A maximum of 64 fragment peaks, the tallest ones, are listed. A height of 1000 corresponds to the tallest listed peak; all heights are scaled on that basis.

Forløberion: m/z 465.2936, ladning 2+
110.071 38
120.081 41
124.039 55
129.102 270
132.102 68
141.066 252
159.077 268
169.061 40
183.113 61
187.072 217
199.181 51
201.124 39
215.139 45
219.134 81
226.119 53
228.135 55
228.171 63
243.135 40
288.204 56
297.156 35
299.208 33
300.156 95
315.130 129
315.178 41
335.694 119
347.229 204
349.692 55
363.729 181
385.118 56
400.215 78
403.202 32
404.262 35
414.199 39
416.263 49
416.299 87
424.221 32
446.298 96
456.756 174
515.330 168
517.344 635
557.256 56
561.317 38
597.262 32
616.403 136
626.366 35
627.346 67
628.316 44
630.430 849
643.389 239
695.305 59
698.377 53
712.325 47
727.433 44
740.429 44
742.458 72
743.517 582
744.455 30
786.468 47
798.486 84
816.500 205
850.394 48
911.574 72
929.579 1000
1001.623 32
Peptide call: GEILTKRL (confidence 0.80) or GELLTKRL (confidence 0.15)
The I/L forms fit the peaks equally well.
Neutral mass: 928.573 Da
Explained peaks (top candidate):
mz,ion
132.10,y1+
159.08,a2+
169.06,b2-H2O+
187.07,b2+
288.20,y2+
300.16,b3+
416.30,y3+
517.34,y4+
630.43,y5+
743.52,y6+
798.49,b7+
929.58,prec+
Probably mixed in: GEQVAVKSL, 2+, precursor 465.77. Ions: y2+ 219.13, b3+ 315.13, y3+ 347.23, b4+ 414.20, y4+ 446.30, y6+ 616.40

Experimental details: The sample analysed here came from Homo sapiens. Digestion protocol: none (no protease). Acquisition was done on Orbitrap Ascend.